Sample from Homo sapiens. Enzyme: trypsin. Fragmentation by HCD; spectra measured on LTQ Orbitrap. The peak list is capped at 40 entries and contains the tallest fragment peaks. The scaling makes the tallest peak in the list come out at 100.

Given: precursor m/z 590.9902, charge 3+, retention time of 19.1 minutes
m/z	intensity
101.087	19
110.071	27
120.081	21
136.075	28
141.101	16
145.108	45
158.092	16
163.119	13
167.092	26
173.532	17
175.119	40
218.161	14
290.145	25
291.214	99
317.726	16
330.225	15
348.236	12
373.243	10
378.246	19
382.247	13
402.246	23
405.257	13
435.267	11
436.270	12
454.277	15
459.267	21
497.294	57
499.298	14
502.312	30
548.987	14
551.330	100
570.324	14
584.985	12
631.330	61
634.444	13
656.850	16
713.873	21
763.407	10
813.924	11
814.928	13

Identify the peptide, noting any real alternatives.
[iTRAQ4plex]-TVNFGDTEEAK[iTRAQ4plex]K[iTRAQ4plex], probability 99%

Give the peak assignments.
291.21 y1+, 497.29 y6++, 145.11 whole tag, 120.08 immonium F, 713.87 y10++, 459.27 b3+, 317.73 y3++, 656.85 y9++, 218.16 a1+, 634.44 y3+, 382.25 y4++, 584.99 prec-H2O+++, 763.41 y11++, 373.24 y4-H2O++

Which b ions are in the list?
b3.

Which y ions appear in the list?
y1, y3, y4, y6, y9, y10 and y11.

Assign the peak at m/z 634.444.
You are looking at y3+ at m/z 634.444, which corresponds to the last 3 residues (AKK), charge 1+.